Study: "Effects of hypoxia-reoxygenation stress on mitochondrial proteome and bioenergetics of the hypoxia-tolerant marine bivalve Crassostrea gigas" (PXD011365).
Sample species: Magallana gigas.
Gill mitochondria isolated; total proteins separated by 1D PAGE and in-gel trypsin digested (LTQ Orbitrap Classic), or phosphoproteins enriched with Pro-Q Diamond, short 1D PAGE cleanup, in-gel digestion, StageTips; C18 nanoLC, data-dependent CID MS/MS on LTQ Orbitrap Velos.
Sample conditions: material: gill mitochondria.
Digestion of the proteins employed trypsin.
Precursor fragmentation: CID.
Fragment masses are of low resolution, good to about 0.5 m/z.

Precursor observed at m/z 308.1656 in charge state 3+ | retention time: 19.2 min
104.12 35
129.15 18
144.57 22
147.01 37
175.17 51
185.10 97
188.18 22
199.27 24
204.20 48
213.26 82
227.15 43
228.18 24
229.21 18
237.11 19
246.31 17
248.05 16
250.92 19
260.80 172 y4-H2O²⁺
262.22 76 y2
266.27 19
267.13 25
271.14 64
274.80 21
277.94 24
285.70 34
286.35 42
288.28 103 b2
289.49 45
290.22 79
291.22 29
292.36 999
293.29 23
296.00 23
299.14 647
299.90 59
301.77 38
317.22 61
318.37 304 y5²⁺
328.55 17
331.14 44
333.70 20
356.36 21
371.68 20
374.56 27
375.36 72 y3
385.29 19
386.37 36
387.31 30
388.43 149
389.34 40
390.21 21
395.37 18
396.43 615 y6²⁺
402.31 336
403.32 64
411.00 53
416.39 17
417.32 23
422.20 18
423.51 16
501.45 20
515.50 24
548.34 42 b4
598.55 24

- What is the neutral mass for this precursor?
  The value is 921.475 Da, the product of (m/z − 1.00728) and 3.

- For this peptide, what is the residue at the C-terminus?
  K = lysine.

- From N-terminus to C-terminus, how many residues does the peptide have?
  The peptide is 7 residues long.

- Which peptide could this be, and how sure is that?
  MRPYIDK
ID confidence: very strong

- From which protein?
  Spectrin alpha chain (CGI_10025721, K1R401), residues 2448 to 2454 (other genes whose proteins hold it: 7).

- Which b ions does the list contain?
  b2 and b4.

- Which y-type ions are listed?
  y2, y3, y5 and y6.

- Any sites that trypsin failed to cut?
  Count: 0.